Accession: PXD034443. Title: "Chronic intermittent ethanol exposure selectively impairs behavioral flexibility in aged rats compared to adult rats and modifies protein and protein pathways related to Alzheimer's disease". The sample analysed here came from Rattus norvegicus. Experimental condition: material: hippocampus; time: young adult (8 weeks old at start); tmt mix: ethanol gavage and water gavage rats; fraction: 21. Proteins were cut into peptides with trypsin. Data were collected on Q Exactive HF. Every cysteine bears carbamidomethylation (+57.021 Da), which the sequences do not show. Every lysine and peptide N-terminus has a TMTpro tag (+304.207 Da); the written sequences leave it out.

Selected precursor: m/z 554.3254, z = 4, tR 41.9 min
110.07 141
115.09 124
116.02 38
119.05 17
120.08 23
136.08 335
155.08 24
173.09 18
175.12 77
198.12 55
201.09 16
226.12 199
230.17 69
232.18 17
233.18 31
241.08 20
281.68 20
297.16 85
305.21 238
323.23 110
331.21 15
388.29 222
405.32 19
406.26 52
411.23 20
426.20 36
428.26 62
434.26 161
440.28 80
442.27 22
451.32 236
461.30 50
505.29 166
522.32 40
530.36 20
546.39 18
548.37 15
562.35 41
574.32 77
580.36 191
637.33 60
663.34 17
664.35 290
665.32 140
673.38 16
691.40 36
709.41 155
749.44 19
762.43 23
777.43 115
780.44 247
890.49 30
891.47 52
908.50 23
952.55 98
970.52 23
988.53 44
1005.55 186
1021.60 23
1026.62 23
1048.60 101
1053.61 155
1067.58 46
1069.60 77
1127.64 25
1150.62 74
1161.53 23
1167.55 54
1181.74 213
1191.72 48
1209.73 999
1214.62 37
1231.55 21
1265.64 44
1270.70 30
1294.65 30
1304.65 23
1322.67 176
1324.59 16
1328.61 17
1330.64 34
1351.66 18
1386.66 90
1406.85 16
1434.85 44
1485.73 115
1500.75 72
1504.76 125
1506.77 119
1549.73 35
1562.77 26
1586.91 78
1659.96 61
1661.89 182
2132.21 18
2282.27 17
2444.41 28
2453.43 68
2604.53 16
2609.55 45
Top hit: TEELKPQAEEK
Assignment confidence: 99%
Calculated monoisotopic mass: 2213.2725 Da | Intensity explained: 42% | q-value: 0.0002 | Measured neutral mass: 2213.272 Da
Peak identities:
  1209.73 b5
  664.35 b3
  780.44 y4
  305.21 tag ion
  451.32 y1
  1181.74 a5
  580.36 y2
  1005.55 y6
  709.41 y3
  777.43 b4
  297.16 internal-PQA
  406.26 b1
  891.47 y5-NH3
  1191.72 b5-H2O
  988.53 y6-NH3
  1434.85 b7
  562.35 y2-H2O
  691.40 y3-H2O
  426.20 internal-PQAE
  890.49 y5-H2O
  908.50 y5
  762.43 y4-H2O
  281.68 y2-H2O++
  749.44 a4
  1406.85 a7